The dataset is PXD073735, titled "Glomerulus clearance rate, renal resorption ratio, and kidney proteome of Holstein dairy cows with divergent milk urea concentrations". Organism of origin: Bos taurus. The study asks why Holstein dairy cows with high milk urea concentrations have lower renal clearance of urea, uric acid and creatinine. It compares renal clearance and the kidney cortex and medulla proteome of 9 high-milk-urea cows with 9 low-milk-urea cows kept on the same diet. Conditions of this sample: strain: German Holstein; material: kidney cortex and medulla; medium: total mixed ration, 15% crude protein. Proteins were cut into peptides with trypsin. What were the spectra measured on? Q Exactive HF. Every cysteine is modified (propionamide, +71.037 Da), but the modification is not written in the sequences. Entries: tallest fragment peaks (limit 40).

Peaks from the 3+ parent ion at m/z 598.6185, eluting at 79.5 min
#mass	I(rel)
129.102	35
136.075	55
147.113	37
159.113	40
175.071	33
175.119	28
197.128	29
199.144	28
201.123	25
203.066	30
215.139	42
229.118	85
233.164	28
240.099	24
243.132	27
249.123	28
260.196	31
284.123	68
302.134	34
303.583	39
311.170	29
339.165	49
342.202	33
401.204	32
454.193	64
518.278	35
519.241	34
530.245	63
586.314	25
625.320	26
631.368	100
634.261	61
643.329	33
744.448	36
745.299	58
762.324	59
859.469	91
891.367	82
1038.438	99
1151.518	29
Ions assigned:
y1-H2O	129.10
y1	147.11
a2	175.07
VV internal	199.14
VE-CO internal	201.12
b2	203.07
EI-CO internal	215.14
VE internal	229.12
EI internal	243.13
b3-H2O	284.12
b3	302.13
VEI internal	342.20
b4	401.20
y4	519.24
b5	530.25
b6-H2O	625.32
y5	634.26
b6	643.33
y6-NH3	745.30
y6	762.32
y7	891.37
y8	1038.44
y9	1151.52
Rank 1: DSVVEILFEQDNEEK (near certain, 99%)
PTMs: none
Elemental formula: C77H120N18O31
Calculated monoisotopic mass: 1792.8367 Da
Source protein: Actin-related protein 10 (ACTR10, Q3ZBD2)
Protein positions: 264-278
Species: Bos taurus
Observed mass: 1792.834 Da
Stretches of unproven order: D1-S2, N12-E14